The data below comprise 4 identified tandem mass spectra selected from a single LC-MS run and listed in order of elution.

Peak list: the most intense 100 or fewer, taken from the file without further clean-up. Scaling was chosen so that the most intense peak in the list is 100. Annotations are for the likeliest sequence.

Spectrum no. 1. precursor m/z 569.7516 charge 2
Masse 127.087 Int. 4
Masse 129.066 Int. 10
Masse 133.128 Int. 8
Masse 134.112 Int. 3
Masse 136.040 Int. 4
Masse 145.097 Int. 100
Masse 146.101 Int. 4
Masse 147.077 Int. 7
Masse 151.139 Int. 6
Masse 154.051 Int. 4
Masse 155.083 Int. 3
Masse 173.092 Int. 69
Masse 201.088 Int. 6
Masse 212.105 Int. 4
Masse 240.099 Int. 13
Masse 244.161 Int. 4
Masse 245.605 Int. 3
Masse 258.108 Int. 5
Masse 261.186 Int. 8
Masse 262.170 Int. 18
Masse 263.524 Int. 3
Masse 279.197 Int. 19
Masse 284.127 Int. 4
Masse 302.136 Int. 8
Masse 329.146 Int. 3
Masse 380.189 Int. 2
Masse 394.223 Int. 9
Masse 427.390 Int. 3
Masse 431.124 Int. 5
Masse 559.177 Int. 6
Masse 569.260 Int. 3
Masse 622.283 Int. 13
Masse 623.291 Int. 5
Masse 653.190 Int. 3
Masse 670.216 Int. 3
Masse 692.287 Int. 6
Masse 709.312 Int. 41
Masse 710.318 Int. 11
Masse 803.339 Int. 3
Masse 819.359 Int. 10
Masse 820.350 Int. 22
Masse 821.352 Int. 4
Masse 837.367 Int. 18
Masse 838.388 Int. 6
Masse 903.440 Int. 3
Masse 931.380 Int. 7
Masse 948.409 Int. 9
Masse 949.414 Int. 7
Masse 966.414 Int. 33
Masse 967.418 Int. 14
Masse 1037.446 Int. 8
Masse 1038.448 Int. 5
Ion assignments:
| m/z | ion |
|---|---|
| 151.139 | y1 +K[+4.0251] |
| 279.197 | y2 +Q |
| 394.223 | y3 +D |
| 622.283 | y4 +C[+125.0477] |
| 709.312 | y5 +S |
| 837.367 | y6 +Q |
| 966.414 | y7 +E |
| 1037.446 | y8 +A |
| 173.092 | b2 +TA |
| 302.136 | b3 +E |
| 133.128 | y1-H2O |
| 134.112 | y1-NH3 |
| 261.186 | y2-H2O |
| 262.170 | y2-NH3 |
| 692.287 | y5-NH3 |
| 819.359 | y6-H2O |
| 820.350 | y6-NH3 |
| 948.409 | y7-H2O |
| 155.083 | b2-H2O |
| 284.127 | b3-H2O |
| 145.097 | a2 |
| 201.088 | int. AE |
| 240.099 | int. EQ-H2O |
| 258.108 | int. EQ |
| 329.146 | int. AEQ |
| 431.124 | int. SC[+125.0477]D |
| 146.101 | a2 13C |
| 623.291 | y4 13C |
| 710.318 | y5 13C |
| 821.352 | y6-NH3 13C |
| 949.414 | y7-H2O 13C |
| 967.418 | y7 13C |
| 1038.448 | y8 13C |
Rank 1: TAEQSC[+125.0477]DQK[+4.0251]
Posterior probability: 90%

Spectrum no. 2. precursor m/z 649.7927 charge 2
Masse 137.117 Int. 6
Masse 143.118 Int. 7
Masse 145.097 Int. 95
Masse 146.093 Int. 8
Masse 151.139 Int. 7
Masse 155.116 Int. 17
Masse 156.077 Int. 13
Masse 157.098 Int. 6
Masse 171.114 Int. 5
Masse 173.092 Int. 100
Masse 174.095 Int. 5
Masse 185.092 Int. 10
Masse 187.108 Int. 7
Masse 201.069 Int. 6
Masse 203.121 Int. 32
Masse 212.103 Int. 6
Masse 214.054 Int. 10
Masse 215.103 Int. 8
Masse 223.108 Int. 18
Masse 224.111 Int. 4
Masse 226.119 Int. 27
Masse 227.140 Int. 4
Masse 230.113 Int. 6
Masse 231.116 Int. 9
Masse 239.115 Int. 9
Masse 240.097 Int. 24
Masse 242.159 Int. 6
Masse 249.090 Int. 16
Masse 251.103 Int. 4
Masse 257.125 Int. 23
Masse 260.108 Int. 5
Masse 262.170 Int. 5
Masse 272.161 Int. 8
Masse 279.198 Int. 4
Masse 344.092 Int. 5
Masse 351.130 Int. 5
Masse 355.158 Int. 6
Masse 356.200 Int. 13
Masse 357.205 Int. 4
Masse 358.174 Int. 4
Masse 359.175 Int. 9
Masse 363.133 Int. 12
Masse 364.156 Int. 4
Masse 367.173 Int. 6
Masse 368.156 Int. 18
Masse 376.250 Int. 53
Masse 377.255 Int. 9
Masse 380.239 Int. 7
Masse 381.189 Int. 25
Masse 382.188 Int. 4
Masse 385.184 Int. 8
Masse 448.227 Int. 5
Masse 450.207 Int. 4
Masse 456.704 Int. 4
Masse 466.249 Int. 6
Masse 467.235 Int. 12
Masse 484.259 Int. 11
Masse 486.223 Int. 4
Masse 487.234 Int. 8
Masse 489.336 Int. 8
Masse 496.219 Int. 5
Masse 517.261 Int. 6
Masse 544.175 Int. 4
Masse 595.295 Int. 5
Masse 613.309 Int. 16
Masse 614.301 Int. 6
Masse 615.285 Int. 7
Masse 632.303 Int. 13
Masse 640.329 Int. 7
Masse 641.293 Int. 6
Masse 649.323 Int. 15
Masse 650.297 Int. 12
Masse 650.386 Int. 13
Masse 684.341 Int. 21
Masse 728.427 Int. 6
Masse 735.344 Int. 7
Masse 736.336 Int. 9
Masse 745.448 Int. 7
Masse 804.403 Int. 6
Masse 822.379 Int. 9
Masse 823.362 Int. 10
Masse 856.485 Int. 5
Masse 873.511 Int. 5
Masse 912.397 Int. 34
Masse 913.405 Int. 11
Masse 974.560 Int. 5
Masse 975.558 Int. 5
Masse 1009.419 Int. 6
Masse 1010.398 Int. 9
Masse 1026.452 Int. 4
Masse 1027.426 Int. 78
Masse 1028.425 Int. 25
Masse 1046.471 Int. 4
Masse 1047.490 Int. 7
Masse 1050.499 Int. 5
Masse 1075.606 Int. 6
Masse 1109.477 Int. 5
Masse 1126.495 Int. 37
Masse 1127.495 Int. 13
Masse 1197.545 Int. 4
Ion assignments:
| m/z | ion |
|---|---|
| 242.159 | y2 +SK[+8.0142] |
| 356.200 | y3 +N |
| 484.259 | y4 +Q |
| 613.309 | y5 +E |
| 684.341 | y6 +A |
| 912.397 | y7 +C[+125.0477] |
| 456.704 | y7(2+) |
| 1027.426 | y8 +D |
| 1126.495 | y9 +V |
| 173.092 | b2 +TA |
| 272.161 | b3 +V |
| 137.117 | y1-H2O |
| 466.249 | y4-H2O |
| 467.235 | y4-NH3 |
| 595.295 | y5-H2O |
| 1009.419 | y8-H2O |
| 1010.398 | y8-NH3 |
| 1109.477 | y9-NH3 |
| 145.097 | a2 |
| 143.118 | int. AV-CO |
| 171.114 | int. AV |
| 187.108 | int. VD-CO |
| 215.103 | int. VD |
| 344.092 | int. DC[+125.0477] |
| 544.175 | int. DC[+125.0477]AE |
| 174.095 | b2 13C |
| 357.205 | y3 13C |
| 913.405 | y7 13C |
| 1028.425 | y8 13C |
| 1127.495 | y9 13C |
Rank 1: TAVDC[+125.0477]AEQNSK[+8.0142]
Posterior probability: 90%

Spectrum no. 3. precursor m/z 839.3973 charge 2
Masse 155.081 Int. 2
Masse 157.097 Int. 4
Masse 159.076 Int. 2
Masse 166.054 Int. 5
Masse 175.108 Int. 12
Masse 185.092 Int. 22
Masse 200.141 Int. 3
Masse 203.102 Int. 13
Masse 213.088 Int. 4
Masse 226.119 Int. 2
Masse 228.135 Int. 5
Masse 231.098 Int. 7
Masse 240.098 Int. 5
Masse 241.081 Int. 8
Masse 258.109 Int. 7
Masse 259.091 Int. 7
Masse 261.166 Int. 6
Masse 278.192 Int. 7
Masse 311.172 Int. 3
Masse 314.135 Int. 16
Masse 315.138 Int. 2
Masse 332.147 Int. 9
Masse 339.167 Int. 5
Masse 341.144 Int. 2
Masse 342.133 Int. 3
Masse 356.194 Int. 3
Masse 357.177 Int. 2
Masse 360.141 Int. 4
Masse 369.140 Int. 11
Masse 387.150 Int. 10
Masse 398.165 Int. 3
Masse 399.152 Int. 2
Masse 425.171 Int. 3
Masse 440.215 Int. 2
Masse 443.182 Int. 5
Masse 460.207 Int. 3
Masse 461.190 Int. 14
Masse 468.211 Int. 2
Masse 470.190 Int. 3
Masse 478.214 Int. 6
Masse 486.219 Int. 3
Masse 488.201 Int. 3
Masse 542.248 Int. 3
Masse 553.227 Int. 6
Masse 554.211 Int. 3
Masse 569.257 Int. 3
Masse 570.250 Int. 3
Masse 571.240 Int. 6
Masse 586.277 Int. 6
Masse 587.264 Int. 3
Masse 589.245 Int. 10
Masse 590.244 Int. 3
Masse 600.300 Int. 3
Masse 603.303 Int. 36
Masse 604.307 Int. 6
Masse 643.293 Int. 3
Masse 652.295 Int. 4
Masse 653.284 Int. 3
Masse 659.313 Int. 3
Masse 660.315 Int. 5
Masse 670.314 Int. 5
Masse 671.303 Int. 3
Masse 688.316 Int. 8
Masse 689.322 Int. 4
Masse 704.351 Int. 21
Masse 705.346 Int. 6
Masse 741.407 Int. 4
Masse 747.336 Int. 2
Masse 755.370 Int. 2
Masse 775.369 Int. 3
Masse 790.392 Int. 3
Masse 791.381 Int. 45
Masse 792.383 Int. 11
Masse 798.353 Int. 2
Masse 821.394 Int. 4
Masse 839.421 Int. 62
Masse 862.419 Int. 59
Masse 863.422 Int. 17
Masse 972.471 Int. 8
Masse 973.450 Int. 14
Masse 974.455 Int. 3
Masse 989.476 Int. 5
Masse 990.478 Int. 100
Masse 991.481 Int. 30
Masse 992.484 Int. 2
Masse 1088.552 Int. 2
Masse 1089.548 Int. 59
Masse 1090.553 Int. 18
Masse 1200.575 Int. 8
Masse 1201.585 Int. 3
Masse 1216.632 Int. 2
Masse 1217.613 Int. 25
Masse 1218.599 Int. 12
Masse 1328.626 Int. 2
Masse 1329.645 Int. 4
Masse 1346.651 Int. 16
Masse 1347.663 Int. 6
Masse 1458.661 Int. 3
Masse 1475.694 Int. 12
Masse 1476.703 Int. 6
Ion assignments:
| m/z | ion |
|---|---|
| 278.192 | y2 +PR[+6.0201] |
| 603.303 | y4 +PC[+125.0477] |
| 704.351 | y5 +T |
| 791.381 | y6 +S |
| 862.419 | y7 +A |
| 990.478 | y8 +Q |
| 1089.548 | y9 +V |
| 1217.613 | y10 +Q |
| 1346.651 | y11 +E |
| 1475.694 | y12 +E |
| 203.102 | b2 +TT |
| 332.147 | b3 +E |
| 461.190 | b4 +E |
| 589.245 | b5 +Q |
| 688.316 | b6 +V |
| 261.166 | y2-NH3 |
| 586.277 | y4-NH3 |
| 972.471 | y8-H2O |
| 973.450 | y8-NH3 |
| 1200.575 | y10-NH3 |
| 600.300 | y10-H2O(2+) |
| 1458.661 | y12-NH3 |
| 185.092 | b2-H2O |
| 314.135 | b3-H2O |
| 443.182 | b4-H2O |
| 571.240 | b5-H2O |
| 175.108 | a2 |
| 159.076 | int. AS |
| 200.141 | int. QV-CO |
| 213.088 | int. TE-H2O |
| 228.135 | int. QV |
| 231.098 | int. TE |
| 240.098 | int. EQ-H2O |
| 241.081 | int. EE-H2O |
| 258.109 | int. EQ |
| 259.091 | int. EE |
| 339.167 | int. EQV-H2O |
| 342.133 | int. TEE-H2O |
| 356.194 | int. QVQ |
| 357.177 | int. EQV |
| 360.141 | int. TEE |
| 369.140 | int. EEQ-H2O |
| 387.150 | int. EEQ |
| 486.219 | int. EEQV |
| 488.201 | int. TEEQ |
| 315.138 | b3-H2O 13C |
| 590.244 | b5 13C |
| 604.307 | y4 13C |
| 689.322 | b6 13C |
| 792.383 | y6 13C |
| 863.422 | y7 13C |
| 974.455 | y8-NH3 13C |
| 991.481 | y8 13C |
| 992.484 | y8 13C2 |
| 1090.553 | y9 13C |
| 1201.585 | y10-NH3 13C |
| 1347.663 | y11 13C |
| 1476.703 | y12 13C |
Rank 1: TTEEQVQASTPC[+125.0477]PR[+6.0201]
Posterior probability: 90%

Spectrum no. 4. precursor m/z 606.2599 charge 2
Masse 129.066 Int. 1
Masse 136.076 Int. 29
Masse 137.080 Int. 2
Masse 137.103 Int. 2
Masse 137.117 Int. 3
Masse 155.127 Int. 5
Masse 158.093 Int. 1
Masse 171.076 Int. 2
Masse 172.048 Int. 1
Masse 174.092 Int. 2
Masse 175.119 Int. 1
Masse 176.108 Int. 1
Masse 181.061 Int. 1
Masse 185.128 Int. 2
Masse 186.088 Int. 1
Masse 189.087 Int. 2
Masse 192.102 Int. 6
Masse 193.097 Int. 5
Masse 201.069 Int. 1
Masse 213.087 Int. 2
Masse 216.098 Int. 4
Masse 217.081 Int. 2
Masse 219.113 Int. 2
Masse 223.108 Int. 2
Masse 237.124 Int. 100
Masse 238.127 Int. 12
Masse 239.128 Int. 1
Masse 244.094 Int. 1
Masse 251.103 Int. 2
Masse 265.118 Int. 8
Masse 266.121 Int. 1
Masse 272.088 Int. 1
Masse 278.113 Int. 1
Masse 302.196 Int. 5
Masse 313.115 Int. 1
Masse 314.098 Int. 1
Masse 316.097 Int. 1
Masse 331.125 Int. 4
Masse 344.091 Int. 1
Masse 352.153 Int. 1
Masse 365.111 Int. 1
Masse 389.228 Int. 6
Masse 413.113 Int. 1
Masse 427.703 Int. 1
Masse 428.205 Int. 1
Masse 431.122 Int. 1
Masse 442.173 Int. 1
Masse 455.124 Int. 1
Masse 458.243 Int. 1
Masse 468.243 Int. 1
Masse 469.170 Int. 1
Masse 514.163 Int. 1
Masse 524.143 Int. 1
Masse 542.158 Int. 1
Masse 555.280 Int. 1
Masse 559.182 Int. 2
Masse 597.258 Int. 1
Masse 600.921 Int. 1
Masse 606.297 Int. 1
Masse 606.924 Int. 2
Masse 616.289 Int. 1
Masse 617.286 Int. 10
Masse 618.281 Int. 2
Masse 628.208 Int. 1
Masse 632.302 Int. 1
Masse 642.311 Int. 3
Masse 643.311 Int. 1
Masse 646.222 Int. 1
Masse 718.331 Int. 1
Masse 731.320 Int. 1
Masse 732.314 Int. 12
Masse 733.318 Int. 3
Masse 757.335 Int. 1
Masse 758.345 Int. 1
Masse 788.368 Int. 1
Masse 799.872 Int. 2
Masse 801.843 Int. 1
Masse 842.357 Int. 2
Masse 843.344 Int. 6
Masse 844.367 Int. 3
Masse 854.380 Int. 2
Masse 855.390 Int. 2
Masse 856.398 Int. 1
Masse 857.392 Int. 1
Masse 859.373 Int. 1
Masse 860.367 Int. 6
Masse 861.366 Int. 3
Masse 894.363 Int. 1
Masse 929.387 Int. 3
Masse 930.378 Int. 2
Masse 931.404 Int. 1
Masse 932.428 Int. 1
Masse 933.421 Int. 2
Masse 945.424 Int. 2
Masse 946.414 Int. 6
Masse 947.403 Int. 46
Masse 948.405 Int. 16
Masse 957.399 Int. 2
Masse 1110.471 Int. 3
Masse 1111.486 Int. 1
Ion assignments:
| m/z | ion |
|---|---|
| 155.127 | y1 +K[+8.0142] |
| 302.196 | y2 +F |
| 389.228 | y3 +S |
| 617.286 | y4 +C[+125.0477] |
| 732.314 | y5 +D |
| 860.367 | y6 +Q |
| 947.403 | y7 +S |
| 1110.471 | y8 +Y |
| 265.118 | b2 +TY |
| 352.153 | b3 +S |
| 137.117 | y1-H2O |
| 842.357 | y6-H2O |
| 843.344 | y6-NH3 |
| 929.387 | y7-H2O |
| 930.378 | y7-NH3 |
| 237.124 | a2 |
| 597.258 | prec-H2O(2+) |
| 216.098 | int. SQ |
| 223.108 | int. YS-CO |
| 244.094 | int. QD |
| 251.103 | int. YS |
| 313.115 | int. SQD-H2O |
| 316.097 | int. C[+125.0477]S |
| 331.125 | int. SQD |
| 344.091 | int. DC[+125.0477] |
| 413.113 | int. DC[+125.0477]S-H2O |
| 431.122 | int. DC[+125.0477]S |
| 559.182 | int. SQDC[+125.0477] |
| 136.076 | Y immonium |
| 137.080 | Y immonium 13C |
| 238.127 | a2 13C |
| 239.128 | a2 13C2 |
| 266.121 | b2 13C |
| 733.318 | y5 13C |
| 861.366 | y6 13C |
| 948.405 | y7 13C |
Rank 1: TYSQDC[+125.0477]SFK[+8.0142]
Posterior probability: 90%

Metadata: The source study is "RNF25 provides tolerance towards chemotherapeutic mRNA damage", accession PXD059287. Sample organism: Homo sapiens. Sample details: strain: HAP1; material: cells; dose: 5 µM; time: 4 hours; extract: diGly (ubiquitin remnant) peptide enrichment. Cleaved with trypsin. The mass spectrometer used was Q Exactive Plus, with HCD as the fragmentation method.